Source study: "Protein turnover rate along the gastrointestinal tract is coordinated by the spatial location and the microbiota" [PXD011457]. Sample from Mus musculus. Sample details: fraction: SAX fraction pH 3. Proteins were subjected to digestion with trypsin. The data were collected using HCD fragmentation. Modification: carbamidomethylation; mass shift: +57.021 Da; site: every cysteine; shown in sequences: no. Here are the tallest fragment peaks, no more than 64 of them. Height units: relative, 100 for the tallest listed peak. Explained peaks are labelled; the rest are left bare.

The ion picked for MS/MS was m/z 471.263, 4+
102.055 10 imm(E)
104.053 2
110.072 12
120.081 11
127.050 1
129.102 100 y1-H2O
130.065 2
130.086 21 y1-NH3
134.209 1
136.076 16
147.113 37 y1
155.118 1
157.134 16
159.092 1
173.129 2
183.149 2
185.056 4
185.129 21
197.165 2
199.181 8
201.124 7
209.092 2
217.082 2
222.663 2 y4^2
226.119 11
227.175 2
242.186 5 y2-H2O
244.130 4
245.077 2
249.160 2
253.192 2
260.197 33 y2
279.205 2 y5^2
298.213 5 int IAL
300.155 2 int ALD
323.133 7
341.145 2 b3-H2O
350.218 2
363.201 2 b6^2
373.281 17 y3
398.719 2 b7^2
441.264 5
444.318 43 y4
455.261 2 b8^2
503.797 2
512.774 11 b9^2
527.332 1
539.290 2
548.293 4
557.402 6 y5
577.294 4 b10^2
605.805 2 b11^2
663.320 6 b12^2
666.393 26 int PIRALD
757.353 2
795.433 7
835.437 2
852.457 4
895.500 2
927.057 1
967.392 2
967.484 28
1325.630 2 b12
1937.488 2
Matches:
#1 DDKPIRALDEGDIALLK (98%)
Elemental formula: C82H140N22O28; Monoisotopic mass: 1881.0207 Da; Bond coverage: 11 of 16; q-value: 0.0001; Precursor neutral mass: 1881.023 Da; Residues the ladder does not order: D1-R6